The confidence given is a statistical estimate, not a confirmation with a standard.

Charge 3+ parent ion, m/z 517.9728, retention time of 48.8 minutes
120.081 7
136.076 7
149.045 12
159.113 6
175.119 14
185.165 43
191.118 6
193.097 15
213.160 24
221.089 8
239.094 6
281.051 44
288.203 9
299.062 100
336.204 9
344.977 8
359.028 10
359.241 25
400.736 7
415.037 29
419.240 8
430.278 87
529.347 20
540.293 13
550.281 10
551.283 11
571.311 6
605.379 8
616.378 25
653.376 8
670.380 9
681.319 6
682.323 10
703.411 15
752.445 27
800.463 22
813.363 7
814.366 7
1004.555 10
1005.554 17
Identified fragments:
m/z 175.119: y1
m/z 288.203: y2
m/z 359.241: y3
m/z 430.278: y4
m/z 529.347: y5
m/z 616.378: y6
m/z 703.411: y7
m/z 800.463: y8
m/z 400.736: y8^2
m/z 1004.555: y10
m/z 571.311: y11^2
m/z 670.380: y13^2
m/z 213.160: b2
m/z 605.379: b6
m/z 752.445: b7
m/z 1005.554: b10-18
m/z 185.165: a2
m/z 336.204: internal VVH
m/z 120.081: imm(F)
Sequence: VLVVHGFPSSVAALR 99%
Modifications: none
Formula: C72H118N20O18
Monoisotopic mass: 1550.8933 Da
Precursor mass error: +2.1 ppm
Explained intensity: 54%
Bond coverage: 12 of 14
Measured neutral mass: 1550.897 Da
Residues whose order the peaks leave open: V1-L2

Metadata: Origin (species): Homo sapiens. Precursor fragmentation: HCD.